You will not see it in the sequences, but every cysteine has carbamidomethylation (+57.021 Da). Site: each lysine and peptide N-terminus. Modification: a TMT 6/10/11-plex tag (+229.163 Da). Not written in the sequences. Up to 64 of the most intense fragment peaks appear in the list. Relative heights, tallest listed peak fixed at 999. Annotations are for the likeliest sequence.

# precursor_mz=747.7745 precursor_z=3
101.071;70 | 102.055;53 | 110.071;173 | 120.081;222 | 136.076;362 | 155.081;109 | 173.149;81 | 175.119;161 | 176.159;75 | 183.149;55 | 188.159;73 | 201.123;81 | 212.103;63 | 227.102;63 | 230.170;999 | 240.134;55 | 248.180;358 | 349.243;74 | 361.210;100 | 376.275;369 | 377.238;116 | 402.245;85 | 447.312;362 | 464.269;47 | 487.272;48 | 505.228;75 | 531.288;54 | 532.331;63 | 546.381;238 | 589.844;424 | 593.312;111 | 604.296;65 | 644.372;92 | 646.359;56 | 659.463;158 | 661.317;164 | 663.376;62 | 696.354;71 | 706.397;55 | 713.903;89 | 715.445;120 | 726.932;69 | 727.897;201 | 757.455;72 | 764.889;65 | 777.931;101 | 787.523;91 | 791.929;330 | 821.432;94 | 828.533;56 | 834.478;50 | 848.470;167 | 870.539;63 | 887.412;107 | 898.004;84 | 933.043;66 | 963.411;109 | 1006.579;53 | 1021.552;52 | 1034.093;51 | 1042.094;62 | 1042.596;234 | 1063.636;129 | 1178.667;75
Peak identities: 376.275 -> y1; 447.312 -> y2; 546.381 -> y3; 659.463 -> y4; 787.523 -> y5; 933.043 -> y12²⁺; 377.238 -> b1; 464.269 -> b2; 593.312 -> b3; 706.397 -> b4; 532.331 -> b5²⁺; 589.844 -> b6²⁺; 663.376 -> b7²⁺; 727.897 -> b8²⁺; 791.929 -> b9²⁺; 848.470 -> b10²⁺; 898.004 -> b11²⁺; 349.243 -> a1; 101.071 -> imm Q; 102.055 -> imm E; 120.081 -> imm F; 230.170 -> cleaved tag
Shortlist:
- FSELKDFEQLVAK (prob. 99%)
Precursor mass error: -0.4 ppm; Cleavages seen: 12 of 12; Protein: TBC1 domain family member 8B (Tbc1d8b, A3KGB4); Protein's organism: Mus musculus; Measured neutral mass: 2240.302 Da; Residues the ladder does not order: none

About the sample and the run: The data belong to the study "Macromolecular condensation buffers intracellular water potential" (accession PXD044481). The biological material was derived from Mus musculus. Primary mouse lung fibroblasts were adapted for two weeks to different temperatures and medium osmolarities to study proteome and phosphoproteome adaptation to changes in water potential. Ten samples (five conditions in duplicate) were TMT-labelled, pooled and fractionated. Conditions of this sample: material: primary lung fibroblasts; tmt channels: control, hypoosmotic, hyperosmotic, low temperature, high temperature (duplicates) mixed in one run. The protein sample was treated with trypsin for digestion. Instrument and fragmentation method: Q Exactive, HCD.